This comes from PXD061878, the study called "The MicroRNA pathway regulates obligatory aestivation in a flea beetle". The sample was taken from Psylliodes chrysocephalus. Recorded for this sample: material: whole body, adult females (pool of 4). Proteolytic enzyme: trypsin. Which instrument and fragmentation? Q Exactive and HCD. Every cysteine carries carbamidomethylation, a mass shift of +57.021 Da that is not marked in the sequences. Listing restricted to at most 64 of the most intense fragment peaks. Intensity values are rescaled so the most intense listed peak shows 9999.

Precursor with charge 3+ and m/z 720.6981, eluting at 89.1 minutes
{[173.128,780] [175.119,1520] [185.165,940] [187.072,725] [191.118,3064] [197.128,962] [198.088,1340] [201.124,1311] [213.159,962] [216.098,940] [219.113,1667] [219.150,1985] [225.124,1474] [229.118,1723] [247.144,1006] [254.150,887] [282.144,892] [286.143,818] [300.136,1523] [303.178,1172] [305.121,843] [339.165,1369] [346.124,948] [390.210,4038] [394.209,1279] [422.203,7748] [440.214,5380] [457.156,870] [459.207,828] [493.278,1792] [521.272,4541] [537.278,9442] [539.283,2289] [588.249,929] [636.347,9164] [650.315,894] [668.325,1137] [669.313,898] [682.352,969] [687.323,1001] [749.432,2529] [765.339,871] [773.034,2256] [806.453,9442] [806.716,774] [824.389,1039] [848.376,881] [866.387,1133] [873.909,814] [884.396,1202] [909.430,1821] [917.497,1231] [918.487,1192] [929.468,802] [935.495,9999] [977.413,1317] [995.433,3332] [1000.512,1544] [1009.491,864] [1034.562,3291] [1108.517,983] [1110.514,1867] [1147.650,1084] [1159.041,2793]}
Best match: [Gln->pyro-Glu]-QLGGTVEDTELVEGIVFSQR (99%)
Modifications: cyclisation to pyroglutamate on the N-terminus | Theoretical neutral mass: 2159.0746 Da | Mass error: -1.0 ppm | Share of listed intensity explained: 74% | Source protein: T-complex protein 1 subunit delta (PSYICH_LOCUS4729, A0A9P0GAJ2) | Species: Psylliodes chrysocephalus | Residues the ladder does not order: Q1-L2, D8-T9
Matched peaks: TV-CO internal 173.128, y1 175.119, LV-CO internal 185.165, EG internal 187.072, a2 197.128, SQ-H2O internal 198.088, TV internal 201.124, LV internal 213.159, SQ internal 216.098, VF-CO internal 219.150, b2 225.124, VE internal 229.118, VF internal 247.144, a3 254.150, b3 282.144, y2 303.178, b4 339.165, EDT internal 346.124, y3 390.210, b5-H2O 422.203, b5 440.214, DTEL internal 459.207, b6-H2O 521.272, y4 537.278, b6 539.283, y5 636.347, b7-H2O 650.315, b7 668.325, y6 749.432, b8-H2O 765.339, y7 806.453, b9-H2O 866.387, b9 884.396, y8 935.495, b10-H2O 995.433, y9 1034.562, b11-H2O 1108.517, y10 1147.650